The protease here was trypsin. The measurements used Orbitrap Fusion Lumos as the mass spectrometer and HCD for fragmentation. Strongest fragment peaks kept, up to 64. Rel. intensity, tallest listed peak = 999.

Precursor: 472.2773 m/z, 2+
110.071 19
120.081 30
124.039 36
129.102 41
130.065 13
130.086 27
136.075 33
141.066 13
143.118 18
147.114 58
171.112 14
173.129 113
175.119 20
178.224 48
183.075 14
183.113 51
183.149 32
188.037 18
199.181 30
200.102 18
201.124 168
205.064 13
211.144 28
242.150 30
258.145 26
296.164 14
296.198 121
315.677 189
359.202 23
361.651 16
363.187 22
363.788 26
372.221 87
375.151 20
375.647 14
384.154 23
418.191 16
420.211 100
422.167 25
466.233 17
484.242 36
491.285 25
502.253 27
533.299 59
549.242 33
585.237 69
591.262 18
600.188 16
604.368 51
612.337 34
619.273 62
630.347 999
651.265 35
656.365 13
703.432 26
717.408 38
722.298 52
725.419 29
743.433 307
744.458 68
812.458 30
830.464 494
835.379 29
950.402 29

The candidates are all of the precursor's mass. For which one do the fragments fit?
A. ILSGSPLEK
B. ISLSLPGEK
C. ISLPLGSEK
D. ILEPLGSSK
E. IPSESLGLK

Which one? C, ISLPLGSEK. Matched b and y ion counts: 4 for A, 7 for B, 10 for C, 3 for D and 3 for E.

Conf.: confident, 99%
Identified fragments:
y1: 147.114
y3: 363.187
y4: 420.211
y5: 533.299
y6: 630.347
y6++: 315.677
y7: 743.433
y7++: 372.221
y8: 830.464
b2: 201.124
y1-H2O: 129.102
y1-NH3: 130.086
y2-H2O: 258.145
y6-H2O: 612.337
y7-H2O: 725.419
y8-H2O: 812.458
b2-H2O: 183.113
b3-H2O: 296.198
a2: 173.129
int(LG-CO): 143.118
int(LG): 171.112
int(LP-CO): 183.149
int(LP): 211.144
int(PLGSE): 484.242